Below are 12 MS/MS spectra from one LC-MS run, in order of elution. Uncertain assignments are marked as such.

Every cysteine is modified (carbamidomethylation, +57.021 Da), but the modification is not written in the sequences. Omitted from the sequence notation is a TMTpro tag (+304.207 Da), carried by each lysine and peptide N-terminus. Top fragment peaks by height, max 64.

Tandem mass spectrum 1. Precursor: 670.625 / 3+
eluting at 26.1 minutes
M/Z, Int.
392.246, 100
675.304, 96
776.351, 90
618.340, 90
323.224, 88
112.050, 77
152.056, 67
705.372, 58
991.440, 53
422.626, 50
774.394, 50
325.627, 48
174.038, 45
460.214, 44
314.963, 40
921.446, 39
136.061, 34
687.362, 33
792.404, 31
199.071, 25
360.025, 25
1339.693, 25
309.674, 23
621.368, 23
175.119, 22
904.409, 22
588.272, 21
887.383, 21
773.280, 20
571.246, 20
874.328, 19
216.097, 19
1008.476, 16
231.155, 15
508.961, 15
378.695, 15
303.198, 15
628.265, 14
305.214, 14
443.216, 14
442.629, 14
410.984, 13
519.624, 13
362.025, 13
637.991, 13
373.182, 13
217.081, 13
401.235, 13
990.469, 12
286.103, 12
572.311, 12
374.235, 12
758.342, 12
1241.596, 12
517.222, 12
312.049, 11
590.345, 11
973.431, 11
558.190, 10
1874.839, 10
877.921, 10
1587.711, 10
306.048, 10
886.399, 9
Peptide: SPESSESQTSQSES(ph)R, probability 75% or SPESSESQTSQS(ph)ESR, probability 20%
The peaks do not settle the modification site.
Assigned peaks (top candidate): y1+ = 175.119, internal ES-H2O = 199.071, internal SQ = 216.097, internal ES = 217.081, whole tag = 305.214, y3-H3PO4+ = 373.182, b1+ = 392.246, y4-H3PO4+ = 460.214, y4+ = 558.190, y5-H3PO4+ = 588.272, a3+ = 590.345, b3+ = 618.340, y6-H3PO4+ = 675.304, b4-H2O+ = 687.362, b4+ = 705.372, y6+ = 773.280, b5-H2O+ = 774.394, y7-H3PO4+ = 776.351, b5+ = 792.404, y7+ = 874.328, y8-H3PO4+ = 904.409, b6+ = 921.446, b7-H2O+ = 990.469, y9-H3PO4+ = 991.440, b7+ = 1008.476

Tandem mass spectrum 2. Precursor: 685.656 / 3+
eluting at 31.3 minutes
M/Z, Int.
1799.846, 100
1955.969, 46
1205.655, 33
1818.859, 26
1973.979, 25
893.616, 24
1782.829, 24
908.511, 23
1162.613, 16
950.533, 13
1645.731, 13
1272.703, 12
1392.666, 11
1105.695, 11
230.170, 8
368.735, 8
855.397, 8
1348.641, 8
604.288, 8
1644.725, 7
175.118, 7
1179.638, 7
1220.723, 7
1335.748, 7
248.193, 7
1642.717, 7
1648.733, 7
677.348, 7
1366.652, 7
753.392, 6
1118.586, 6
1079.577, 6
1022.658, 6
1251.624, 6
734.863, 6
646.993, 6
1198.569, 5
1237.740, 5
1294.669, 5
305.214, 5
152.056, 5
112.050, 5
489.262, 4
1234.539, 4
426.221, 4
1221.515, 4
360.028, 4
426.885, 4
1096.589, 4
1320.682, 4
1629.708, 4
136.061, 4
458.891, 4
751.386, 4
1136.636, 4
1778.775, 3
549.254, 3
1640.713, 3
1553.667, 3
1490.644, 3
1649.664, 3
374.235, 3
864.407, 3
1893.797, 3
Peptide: S(ph)DDEQSSADKER, probability 90%
Assigned peaks: y1+ = 175.118, whole tag = 305.214, y3++ = 368.735, b2-H3PO4+ = 489.262, b3-H3PO4+ = 604.288, y9++ = 677.348, y10++ = 734.863, y7+ = 1096.589, b9-H3PO4+ = 1221.515

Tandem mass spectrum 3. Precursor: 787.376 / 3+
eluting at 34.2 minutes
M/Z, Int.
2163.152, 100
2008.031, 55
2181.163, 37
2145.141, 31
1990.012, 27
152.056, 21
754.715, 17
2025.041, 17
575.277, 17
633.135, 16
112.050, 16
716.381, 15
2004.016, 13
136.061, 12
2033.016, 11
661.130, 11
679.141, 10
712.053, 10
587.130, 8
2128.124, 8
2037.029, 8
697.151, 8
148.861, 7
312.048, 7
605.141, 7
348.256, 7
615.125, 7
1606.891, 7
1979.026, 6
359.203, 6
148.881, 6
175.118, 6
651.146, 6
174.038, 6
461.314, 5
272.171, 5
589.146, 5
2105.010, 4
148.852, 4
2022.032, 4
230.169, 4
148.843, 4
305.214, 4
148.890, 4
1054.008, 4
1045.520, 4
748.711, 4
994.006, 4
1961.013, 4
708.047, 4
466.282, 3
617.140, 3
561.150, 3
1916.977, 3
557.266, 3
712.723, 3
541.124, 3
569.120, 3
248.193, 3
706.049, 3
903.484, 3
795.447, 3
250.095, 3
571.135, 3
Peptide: RPS(ph)SSAS(ph)TKDSESPR, probability 10% or RPS(ph)SS(ph)ASTKDSESPR, probability 10% or RPSS(ph)SAS(ph)TKDSESPR, probability 10% or RPSS(ph)S(ph)ASTKDSESPR, probability 10%
The peaks do not settle the modification site.
Assigned peaks (top candidate): y1+ = 175.118, y2+ = 272.171, whole tag = 305.214, y3+ = 359.203, b1+ = 461.314, y5-H2O+ = 557.266, y5+ = 575.277, prec-H3PO4+++ = 754.715

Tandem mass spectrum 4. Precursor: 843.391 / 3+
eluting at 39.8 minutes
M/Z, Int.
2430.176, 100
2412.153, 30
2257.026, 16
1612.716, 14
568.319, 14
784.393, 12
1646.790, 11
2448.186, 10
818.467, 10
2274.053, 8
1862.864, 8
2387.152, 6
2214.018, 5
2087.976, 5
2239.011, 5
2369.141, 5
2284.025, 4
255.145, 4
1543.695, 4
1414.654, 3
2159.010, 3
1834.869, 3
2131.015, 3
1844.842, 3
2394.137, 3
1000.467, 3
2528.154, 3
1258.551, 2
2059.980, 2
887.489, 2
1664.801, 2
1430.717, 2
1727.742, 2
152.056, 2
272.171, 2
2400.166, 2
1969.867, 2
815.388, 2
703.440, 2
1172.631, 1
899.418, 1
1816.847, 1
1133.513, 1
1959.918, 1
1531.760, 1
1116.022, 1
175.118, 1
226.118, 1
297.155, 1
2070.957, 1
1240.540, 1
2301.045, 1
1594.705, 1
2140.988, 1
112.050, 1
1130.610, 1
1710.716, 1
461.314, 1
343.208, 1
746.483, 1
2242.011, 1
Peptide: RLEDS(ph)EREETDSEPQAPR, probability 99%
Assigned peaks: y1+ = 175.118, internal PQ = 226.118, y2-NH3+ = 255.145, y2+ = 272.171, internal PQA = 297.155, y3+ = 343.208, b1+ = 461.314, y5+ = 568.319, b3+ = 703.440, y7+ = 784.393, b4+ = 818.467, b5-H3PO4+ = 887.489, y8+ = 899.418, y9+ = 1000.467, b7-H3PO4+ = 1172.631, y11-H2O+ = 1240.540, y11+ = 1258.551, y12+ = 1414.654, b9-H3PO4+ = 1430.717, b10-H3PO4+ = 1531.760, y13+ = 1543.695, b10-NH3+ = 1612.716, b11-H3PO4+ = 1646.790, b11-NH3+ = 1727.742, b13-H3PO4+ = 1862.864, b14-H3PO4+ = 1959.918, y17-H3PO4+ = 1969.867, b15-H3PO4+ = 2087.976, b16-H3PO4+ = 2159.010, prec+ = 2528.154

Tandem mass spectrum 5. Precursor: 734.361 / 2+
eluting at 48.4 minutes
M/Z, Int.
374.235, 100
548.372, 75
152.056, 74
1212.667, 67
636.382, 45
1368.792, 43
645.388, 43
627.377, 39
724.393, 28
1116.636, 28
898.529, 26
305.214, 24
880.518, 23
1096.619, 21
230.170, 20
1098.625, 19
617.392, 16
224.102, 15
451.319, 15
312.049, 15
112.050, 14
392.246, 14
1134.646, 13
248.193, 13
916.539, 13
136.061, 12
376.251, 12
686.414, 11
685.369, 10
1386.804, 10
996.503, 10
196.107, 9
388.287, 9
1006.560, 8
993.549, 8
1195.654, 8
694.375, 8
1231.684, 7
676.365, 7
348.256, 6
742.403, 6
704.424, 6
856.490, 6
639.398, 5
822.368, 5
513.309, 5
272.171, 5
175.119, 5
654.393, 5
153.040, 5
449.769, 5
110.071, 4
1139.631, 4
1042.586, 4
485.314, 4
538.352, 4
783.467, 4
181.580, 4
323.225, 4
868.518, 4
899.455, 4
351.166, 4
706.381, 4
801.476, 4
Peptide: S(ph)PPSS(ph)PK, probability 95%
Assigned peaks: whole tag = 305.214, y6-H3PO4++ = 449.769, y1+ = 451.319, y2+ = 548.372, y3-H3PO4+ = 617.392, prec-H3PO4++ = 685.369, y4-H3PO4+ = 704.424, y5-H3PO4+ = 801.476, b5-H3PO4+ = 822.368, y6-H3PO4+ = 898.529, y5+ = 899.455, y6+ = 996.503

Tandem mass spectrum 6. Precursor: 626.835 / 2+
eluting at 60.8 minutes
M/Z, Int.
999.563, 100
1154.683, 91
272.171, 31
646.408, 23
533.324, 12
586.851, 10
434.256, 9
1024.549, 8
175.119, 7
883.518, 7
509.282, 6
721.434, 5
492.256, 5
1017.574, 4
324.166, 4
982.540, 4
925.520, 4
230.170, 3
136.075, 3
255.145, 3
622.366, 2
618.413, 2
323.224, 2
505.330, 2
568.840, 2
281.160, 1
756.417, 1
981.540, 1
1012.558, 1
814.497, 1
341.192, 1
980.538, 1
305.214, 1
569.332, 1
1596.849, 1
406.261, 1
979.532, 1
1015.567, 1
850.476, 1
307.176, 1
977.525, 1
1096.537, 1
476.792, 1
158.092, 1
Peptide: EVLPAS(ph)PR, probability 99%
Assigned peaks: y1-NH3+ = 158.092, y1+ = 175.119, y2-NH3+ = 255.145, y2+ = 272.171, whole tag = 305.214, y3-H3PO4+ = 341.192, a1+ = 406.261, b1+ = 434.256, a2+ = 505.330, y5-H3PO4+ = 509.282, b2+ = 533.324, a3+ = 618.413, y6-H3PO4+ = 622.366, b3+ = 646.408, y7-H3PO4+ = 721.434, b5+ = 814.497, b6-H3PO4+ = 883.518

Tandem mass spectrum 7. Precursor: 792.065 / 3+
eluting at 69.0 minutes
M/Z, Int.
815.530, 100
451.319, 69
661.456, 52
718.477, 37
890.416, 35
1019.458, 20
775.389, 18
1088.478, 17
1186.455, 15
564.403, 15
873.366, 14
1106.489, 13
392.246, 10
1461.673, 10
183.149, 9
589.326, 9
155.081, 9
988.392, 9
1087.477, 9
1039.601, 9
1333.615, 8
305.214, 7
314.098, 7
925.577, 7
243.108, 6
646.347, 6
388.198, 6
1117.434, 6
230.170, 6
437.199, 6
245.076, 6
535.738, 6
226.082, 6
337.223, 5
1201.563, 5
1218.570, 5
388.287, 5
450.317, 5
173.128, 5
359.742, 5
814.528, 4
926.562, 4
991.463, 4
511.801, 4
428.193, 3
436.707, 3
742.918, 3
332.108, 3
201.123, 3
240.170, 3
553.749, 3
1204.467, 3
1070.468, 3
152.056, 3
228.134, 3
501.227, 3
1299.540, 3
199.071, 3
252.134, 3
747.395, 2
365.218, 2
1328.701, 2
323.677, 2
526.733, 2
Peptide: SQS(ph)GEDESLNQPGPIK, probability 95%
Assigned peaks: internal PG = 155.081, internal SL-CO = 173.128, internal SL = 201.123, internal LN = 228.134, internal NQ = 243.108, internal ED = 245.076, internal PGP = 252.134, whole tag = 305.214, internal DES-H2O = 314.098, internal DES = 332.108, y4++ = 359.742, internal PGPI = 365.218, b1+ = 392.246, y1+ = 451.319, y2+ = 564.403, b3-H3PO4+ = 589.326, b4-H3PO4+ = 646.347, y3+ = 661.456, y4+ = 718.477, b5-H3PO4+ = 775.389, y5+ = 815.530, b5+ = 873.366, b6-H3PO4+ = 890.416, y6-NH3+ = 926.562, b6+ = 988.392, b7-H3PO4+ = 1019.458, b8-H3PO4+ = 1106.489, b7+ = 1117.434, b8-H2O+ = 1186.455, b8+ = 1204.467, b9-H2O+ = 1299.540, b10-H3PO4+ = 1333.615, b11-H3PO4+ = 1461.673

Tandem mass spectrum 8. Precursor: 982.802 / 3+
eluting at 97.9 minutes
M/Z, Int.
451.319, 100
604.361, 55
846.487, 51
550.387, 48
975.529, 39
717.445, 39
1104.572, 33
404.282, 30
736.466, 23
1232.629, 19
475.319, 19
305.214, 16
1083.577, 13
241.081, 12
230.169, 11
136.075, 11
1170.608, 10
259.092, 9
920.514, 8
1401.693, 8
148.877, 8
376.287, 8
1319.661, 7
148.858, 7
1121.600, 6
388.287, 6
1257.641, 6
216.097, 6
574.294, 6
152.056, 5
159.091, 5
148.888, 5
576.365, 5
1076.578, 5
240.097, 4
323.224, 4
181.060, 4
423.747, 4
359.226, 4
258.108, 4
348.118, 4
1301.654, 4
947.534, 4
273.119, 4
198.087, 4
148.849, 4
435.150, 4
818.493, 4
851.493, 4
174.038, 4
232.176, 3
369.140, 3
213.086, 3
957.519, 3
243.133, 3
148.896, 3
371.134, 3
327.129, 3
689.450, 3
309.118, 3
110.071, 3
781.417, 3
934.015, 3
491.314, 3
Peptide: VAELEEEQSQGSSSYS(ph)DWVK, probability 98%
Assigned peaks: Imm-Y = 136.075, Imm-W = 159.091, internal QS-H2O = 198.087, internal QS = 216.097, internal EQ-H2O = 240.097, internal EE-H2O = 241.081, internal EL = 243.133, internal EQ = 258.108, internal EE = 259.092, internal SQG = 273.119, whole tag = 305.214, a1+ = 376.287, b1+ = 404.282, y1+ = 451.319, b2+ = 475.319, y2+ = 550.387, a3+ = 576.365, b3+ = 604.361, a4+ = 689.450, b4+ = 717.445, y3+ = 736.466, a5+ = 818.493, b5+ = 846.487, y4+ = 851.493, y5-H3PO4+ = 920.514, a6+ = 947.534, b6-H2O+ = 957.519, b6+ = 975.529, a7+ = 1076.578, y6-H3PO4+ = 1083.577, b7+ = 1104.572, y7-H3PO4+ = 1170.608, b8+ = 1232.629, y8-H3PO4+ = 1257.641, b9-H2O+ = 1301.654, b9+ = 1319.661, y10-H3PO4+ = 1401.693

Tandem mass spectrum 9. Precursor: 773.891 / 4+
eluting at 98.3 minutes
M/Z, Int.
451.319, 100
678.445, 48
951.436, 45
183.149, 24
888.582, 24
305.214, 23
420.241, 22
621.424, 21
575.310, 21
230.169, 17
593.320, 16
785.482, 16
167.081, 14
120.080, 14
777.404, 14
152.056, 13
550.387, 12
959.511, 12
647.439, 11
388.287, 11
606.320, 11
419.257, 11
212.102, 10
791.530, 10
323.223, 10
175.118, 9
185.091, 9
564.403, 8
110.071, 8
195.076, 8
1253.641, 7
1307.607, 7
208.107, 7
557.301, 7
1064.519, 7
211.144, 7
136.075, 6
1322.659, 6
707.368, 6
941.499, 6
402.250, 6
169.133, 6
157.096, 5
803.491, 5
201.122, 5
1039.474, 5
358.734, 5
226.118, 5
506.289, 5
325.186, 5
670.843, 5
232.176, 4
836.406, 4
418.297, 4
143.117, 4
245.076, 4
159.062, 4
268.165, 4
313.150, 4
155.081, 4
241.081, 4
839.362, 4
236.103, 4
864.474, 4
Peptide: NSSPSIS(ph)PNTSFASDGSPSPLGGIK, probability 75% or NSSPSISPNTSFASDGS(ph)PSPLGGIK, probability 5%
The peaks do not settle the modification site.
Assigned peaks (top candidate): Imm-F = 120.080, internal SP-CO = 157.096, internal SP-H2O = 167.081, internal PL-CO = 183.149, internal SP = 185.091, internal SI = 201.122, internal PL = 211.144, internal PN = 212.102, internal PLG = 268.165, whole tag = 305.214, internal PNT = 313.150, internal PLGG = 325.186, b1+ = 419.257, y1+ = 451.319, b2+ = 506.289, y2+ = 564.403, b3-H2O+ = 575.310, b3+ = 593.320, y3+ = 621.424, y4+ = 678.445, b5+ = 777.404, y5+ = 791.530, y6+ = 888.582, b7-H3PO4+ = 959.511, b7-H2O+ = 1039.474

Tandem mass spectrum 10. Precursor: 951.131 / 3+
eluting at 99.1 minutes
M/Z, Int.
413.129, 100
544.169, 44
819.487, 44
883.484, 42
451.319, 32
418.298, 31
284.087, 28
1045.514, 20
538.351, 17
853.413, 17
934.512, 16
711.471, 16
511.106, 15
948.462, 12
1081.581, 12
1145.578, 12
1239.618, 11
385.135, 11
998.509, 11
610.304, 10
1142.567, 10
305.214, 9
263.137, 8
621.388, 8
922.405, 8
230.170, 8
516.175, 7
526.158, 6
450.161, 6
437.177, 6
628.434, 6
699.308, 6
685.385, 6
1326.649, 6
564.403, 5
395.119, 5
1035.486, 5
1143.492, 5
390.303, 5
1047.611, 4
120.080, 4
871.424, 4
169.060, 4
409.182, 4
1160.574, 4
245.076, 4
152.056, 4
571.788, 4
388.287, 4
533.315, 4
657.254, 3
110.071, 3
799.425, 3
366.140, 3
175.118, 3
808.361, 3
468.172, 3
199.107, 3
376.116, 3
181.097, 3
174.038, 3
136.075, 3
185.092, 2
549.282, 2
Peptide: IPIT(ph)PTSSFVSPPPPTAS(ph)PHSNR, probability 65% or IPIT(ph)PTSSFVSPPPPT(ph)ASPHSNR, probability 5% or IPITPTS(ph)SFVSPPPPTAS(ph)PHSNR, probability 5%
The peaks do not settle the modification site.
Assigned peaks (top candidate): Imm-H = 110.071, Imm-F = 120.080, y1+ = 175.118, whole tag = 305.214, a1+ = 390.303, b1+ = 418.298, y11-H3PO4++ = 571.788, y5+ = 610.304, b3+ = 628.434, b4-H3PO4+ = 711.471, y9-H3PO4+ = 948.462, y10-H3PO4+ = 1045.514, y11-H3PO4+ = 1142.567, y10+ = 1143.492, y12-H3PO4+ = 1239.618, y13-H3PO4+ = 1326.649

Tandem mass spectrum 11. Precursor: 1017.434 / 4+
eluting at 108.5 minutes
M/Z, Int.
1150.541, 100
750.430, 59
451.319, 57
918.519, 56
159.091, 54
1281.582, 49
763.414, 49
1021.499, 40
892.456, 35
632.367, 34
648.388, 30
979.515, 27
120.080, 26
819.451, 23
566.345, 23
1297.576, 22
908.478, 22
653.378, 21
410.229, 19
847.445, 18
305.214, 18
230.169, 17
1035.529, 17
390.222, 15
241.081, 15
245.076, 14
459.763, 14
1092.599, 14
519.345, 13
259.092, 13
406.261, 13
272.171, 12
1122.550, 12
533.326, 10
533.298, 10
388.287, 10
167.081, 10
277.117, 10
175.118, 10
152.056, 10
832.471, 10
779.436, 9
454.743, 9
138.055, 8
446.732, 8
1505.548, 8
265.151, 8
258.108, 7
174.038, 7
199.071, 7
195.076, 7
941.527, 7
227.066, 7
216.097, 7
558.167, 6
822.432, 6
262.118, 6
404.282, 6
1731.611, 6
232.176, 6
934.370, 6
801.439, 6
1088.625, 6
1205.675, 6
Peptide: TLEDEEEMWFNTDEDDM(ox)EDGEAVVS(ph)PSDK, probability 99%
Assigned peaks: Imm-F = 120.080, Imm-W = 159.091, internal NT = 216.097, internal ED-H2O = 227.066, internal EE-H2O = 241.081, internal ED = 245.076, internal GEA = 258.108, internal EE = 259.092, internal FN = 262.118, whole tag = 305.214, b1+ = 406.261, y5-H3PO4++ = 410.229, y1+ = 451.319, y6-H3PO4++ = 459.763, b2+ = 519.345, y2+ = 566.345, b3+ = 648.388, y3+ = 653.378, y4+ = 750.430, b4+ = 763.414, y5-H3PO4+ = 819.451, b5+ = 892.456, y6-H3PO4+ = 918.519, b6+ = 1021.499, y8-H3PO4+ = 1088.625, a7+ = 1122.550, b7+ = 1150.541, b8+ = 1281.582

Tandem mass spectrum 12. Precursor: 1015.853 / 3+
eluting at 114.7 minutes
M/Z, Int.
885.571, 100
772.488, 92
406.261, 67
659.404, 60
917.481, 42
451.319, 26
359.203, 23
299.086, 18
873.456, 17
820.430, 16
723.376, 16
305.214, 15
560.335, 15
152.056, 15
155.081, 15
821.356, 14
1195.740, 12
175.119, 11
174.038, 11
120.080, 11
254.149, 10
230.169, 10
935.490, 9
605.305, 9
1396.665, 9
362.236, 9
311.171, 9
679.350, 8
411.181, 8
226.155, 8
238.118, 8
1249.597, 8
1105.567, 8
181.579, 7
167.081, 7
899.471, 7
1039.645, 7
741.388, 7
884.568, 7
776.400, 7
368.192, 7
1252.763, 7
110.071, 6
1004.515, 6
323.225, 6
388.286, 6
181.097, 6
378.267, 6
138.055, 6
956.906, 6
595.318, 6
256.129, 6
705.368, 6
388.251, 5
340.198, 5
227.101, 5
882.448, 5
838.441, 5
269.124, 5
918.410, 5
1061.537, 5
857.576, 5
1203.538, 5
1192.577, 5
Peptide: TPGVLLPGVGGPSAFGMTSPPPPTS(ph)PSR, probability 90% or TPGVLLPGVGGPSAFGMTSPPPPT(ph)SPSR, probability 5%
The peaks do not settle the modification site.
Assigned peaks (top candidate): Imm-F = 120.080, internal PG = 155.081, y1+ = 175.119, internal PSA-H2O = 238.118, internal PGV = 254.149, internal PSA = 256.129, whole tag = 305.214, internal PGVG = 311.171, y3+ = 359.203, internal PGVGG = 368.192, a1+ = 378.267, b1+ = 406.261, y7++ = 411.181, b3+ = 560.335, b4+ = 659.404, y7-H3PO4+ = 723.376, b5+ = 772.488, y8-H3PO4+ = 820.430, y7+ = 821.356, a6+ = 857.576, b6+ = 885.571, y9-H3PO4+ = 917.481, y8+ = 918.410, y10-H3PO4+ = 1004.515, b8+ = 1039.645, y11-H3PO4+ = 1105.567, b10+ = 1195.740, y11+ = 1203.538, b11+ = 1252.763

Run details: Derived from Mus musculus. Recorded for this sample: material: chondrocytes; extract: phosphopeptide enriched (Fe-NTA); fraction: 01. Digestion was done with trypsin. The instrument was Orbitrap Fusion Lumos.